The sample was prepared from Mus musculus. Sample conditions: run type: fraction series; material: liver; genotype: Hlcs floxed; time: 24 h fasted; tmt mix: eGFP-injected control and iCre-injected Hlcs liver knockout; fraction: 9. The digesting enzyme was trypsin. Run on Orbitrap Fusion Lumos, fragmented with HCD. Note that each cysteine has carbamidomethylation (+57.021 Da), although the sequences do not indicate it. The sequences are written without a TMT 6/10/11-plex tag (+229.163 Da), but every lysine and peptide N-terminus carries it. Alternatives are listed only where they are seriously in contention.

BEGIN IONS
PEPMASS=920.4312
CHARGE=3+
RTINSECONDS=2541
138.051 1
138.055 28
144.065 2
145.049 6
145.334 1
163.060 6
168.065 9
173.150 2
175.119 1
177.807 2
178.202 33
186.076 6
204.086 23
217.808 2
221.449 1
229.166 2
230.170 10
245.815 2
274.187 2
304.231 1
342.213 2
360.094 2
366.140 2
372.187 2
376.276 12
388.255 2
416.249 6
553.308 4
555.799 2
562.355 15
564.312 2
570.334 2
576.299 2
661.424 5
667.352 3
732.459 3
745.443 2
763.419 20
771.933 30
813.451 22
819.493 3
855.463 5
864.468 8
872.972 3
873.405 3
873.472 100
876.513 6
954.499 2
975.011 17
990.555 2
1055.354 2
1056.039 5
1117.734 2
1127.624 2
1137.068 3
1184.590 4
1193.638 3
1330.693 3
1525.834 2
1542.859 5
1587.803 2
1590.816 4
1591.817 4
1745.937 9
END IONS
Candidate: WHN[Glycan:HexNAc2Hex5]GSAVWK
How sure: 90%
Mods: an N-glycan of composition HexNAc2Hex5 on N3; Elemental formula: C113[13C]8H185N19[15N]2O51; Theoretical neutral mass: 2758.2737 Da; Mass error: -0.7 ppm; Cleavages seen: 8 of 8; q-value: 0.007; Order taken from the database: none
Matched peaks: y1 +K = 376.28, y2 +W = 562.36, y3 +V = 661.42, y4 +A = 732.46, y5 +S = 819.49, y6 +G = 876.51, y7 +N = 990.56, y8 +H = 1127.62, y8^2+ = 564.31, b1 +W = 416.25, b2 +H = 553.31, b3 +N = 667.35, y8-NH3^2+ = 555.80, a1 = 388.26, ox HexNAc fragment = 138.06, ox HexNAc fragment = 144.07, ox HexNAc-2H2O = 168.07, ox HexNAc-H2O = 186.08, ox HexNAc = 204.09, ox HexHexNAc = 366.14, Y0^2+ = 771.93, Y1^2+ = 873.47, Y2^2+ = 975.01, Y3^2+ = 1056.04, Y4^2+ = 1137.07, Y0 = 1542.86, Y1 = 1745.94, cleaved tag = 230.17